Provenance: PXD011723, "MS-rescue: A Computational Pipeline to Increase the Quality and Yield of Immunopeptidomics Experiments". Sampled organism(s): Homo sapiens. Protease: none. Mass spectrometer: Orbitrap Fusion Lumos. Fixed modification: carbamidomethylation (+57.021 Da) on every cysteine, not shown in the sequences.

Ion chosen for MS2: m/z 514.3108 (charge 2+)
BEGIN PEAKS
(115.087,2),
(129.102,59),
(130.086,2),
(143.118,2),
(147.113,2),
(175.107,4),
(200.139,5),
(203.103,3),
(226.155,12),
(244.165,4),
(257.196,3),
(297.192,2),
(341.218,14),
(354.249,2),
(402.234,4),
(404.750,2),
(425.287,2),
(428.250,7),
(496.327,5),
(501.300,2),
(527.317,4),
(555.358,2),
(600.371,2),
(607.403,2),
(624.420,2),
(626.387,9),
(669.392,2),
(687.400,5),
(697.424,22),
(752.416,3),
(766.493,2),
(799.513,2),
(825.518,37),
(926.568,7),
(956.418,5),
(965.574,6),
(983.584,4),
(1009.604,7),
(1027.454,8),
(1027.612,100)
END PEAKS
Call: TTKAVVSPPK (prob. 0.99)
Modifications: none | Formula: C46H82N12O14 | Calculated monoisotopic mass: 1026.6073 Da | Mass error: -0.3 ppm | Matched intensity: 82% | Bond coverage: 9 of 9 | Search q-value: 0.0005
Peaks accounted for: 1027.612: parent+, 129.102: y1-H2O+, 825.518: y8+, 697.424: y7+, 341.218: y3+, 226.155: y2-H2O+, 626.387: y6+, 428.250: y4+, 926.568: y9+, 687.400: b7+, 402.234: b4+, 244.165: y2+, 175.107: a2+, 527.317: y5+, 203.103: b2+, 501.300: b5+, 130.086: y1-NH3+, 147.113: y1+, 669.392: b7-H2O+, 404.750: y8-NH3++, 600.371: b6+